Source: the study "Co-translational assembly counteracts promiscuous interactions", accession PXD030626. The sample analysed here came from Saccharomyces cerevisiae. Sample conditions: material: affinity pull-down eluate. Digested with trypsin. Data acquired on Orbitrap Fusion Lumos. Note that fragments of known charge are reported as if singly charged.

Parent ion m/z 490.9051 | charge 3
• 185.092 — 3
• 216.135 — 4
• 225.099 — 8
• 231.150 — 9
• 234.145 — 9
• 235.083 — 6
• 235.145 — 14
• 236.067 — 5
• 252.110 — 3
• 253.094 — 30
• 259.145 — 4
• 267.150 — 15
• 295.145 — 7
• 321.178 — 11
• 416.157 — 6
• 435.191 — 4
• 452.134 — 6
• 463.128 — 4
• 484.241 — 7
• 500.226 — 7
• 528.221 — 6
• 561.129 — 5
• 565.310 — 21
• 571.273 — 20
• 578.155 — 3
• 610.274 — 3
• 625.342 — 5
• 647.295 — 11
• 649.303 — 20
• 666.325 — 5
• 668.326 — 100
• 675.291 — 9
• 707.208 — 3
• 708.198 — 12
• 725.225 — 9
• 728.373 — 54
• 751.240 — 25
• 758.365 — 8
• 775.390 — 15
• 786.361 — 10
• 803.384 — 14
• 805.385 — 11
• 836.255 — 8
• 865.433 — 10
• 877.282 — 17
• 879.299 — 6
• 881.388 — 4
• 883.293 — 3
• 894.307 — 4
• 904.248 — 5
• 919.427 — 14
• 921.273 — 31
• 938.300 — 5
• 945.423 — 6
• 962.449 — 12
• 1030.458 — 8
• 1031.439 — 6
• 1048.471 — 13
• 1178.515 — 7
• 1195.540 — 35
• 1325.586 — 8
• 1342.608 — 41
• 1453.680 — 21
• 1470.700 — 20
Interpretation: KFFENHPSYSSK 99%
Molecular formula: C68H95N17O20
Precursor mass error: -0.3 ppm
Share of listed intensity explained: 51%
Backbone bonds with an ion: 10 of 11
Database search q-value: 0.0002
From protein: Vacuolar protein sorting-associated protein 1 (VPS1, P21576)
Species: Saccharomyces cerevisiae
Observed mass: 1469.693 Da
Residues whose order the peaks leave open: S11-K12
Ions assigned:
• 185.092 — 3 internal-PS
• 216.135 — 4 y(2)-H2O
• 225.099 — 8 ?
• 231.150 — 9 ?
• 234.145 — 9 y(2)
• 235.083 — 6 ?
• 235.145 — 14 ?
• 236.067 — 5 ?
• 252.110 — 3 internal-NH
• 253.094 — 30 ?
• 259.145 — 4 b(2)-NH3
• 267.150 — 15 internal-FF-CO
• 295.145 — 7 internal-FF
• 321.178 — 11 y(3)
• 416.157 — 6 ?
• 435.191 — 4 internal-PSYS
• 452.134 — 6 ?
• 463.128 — 4 ?
• 484.241 — 7 y(4)
• 500.226 — 7 ?
• 528.221 — 6 internal-FENH
• 561.129 — 5 ?
• 565.310 — 21 ?
• 571.273 — 20 y(5)
• 578.155 — 3 ?
• 610.274 — 3 ?
• 625.342 — 5 ?
• 647.295 — 11 ?
• 649.303 — 20 b(5)-NH3
• 666.325 — 5 b(5)
• 668.326 — 100 y(6)
• 675.291 — 9 ?
• 707.208 — 3 ?
• 708.198 — 12 ?
• 725.225 — 9 ?
• 728.373 — 54 ?
• 751.240 — 25 ?
• 758.365 — 8 ?
• 775.390 — 15 a(6)
• 786.361 — 10 b(6)-NH3
• 803.384 — 14 b(6)
• 805.385 — 11 y(7)
• 836.255 — 8 ?
• 865.433 — 10 ?
• 877.282 — 17 ?
• 879.299 — 6 ?
• 881.388 — 4 ?
• 883.293 — 3 ?
• 894.307 — 4 ?
• 904.248 — 5 ?
• 919.427 — 14 y(8)
• 921.273 — 31 ?
• 938.300 — 5 ?
• 945.423 — 6 ?
• 962.449 — 12 ?
• 1030.458 — 8 y(9)-H2O
• 1031.439 — 6 y(9)-NH3
• 1048.471 — 13 y(9)
• 1178.515 — 7 y(10)-NH3
• 1195.540 — 35 y(10)
• 1325.586 — 8 y(11)-NH3
• 1342.608 — 41 y(11)
• 1453.680 — 21 ?
• 1470.700 — 20 prec